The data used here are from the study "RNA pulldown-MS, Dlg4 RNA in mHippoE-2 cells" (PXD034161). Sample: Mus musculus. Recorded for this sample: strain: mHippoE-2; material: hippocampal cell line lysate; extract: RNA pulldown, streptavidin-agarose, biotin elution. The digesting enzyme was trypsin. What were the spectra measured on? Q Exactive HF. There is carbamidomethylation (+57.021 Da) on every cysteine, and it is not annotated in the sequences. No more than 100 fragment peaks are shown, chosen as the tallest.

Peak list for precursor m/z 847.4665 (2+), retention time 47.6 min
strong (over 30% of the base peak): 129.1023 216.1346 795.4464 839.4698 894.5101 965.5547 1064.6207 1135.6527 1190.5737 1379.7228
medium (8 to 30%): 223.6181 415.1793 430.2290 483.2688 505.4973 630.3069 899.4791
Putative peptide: SKVDEAVAVLQAHQAK
Match confidence: high
PTMs: none
Chemical formula: C73H124N22O24
Theoretical neutral mass: 1692.9159 Da
Error: +1.5 ppm
Explained intensity: 82%
Cleavages seen: 9 of 15
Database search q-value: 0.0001
Residues the ladder does not order: S1-K2, L10-A12, H13-K16
Assignments: 965.5547 -> y9, 129.1023 -> y1-H2O, 216.1346 -> b2, 1379.7228 -> y13, 795.4464 -> y7, 1064.6207 -> y10, 1135.6527 -> y11, 894.5101 -> y8, 483.2688 -> y4, 899.4791 -> b9, 415.1793 -> internal VDEA, 630.3069 -> b6, 430.2290 -> b4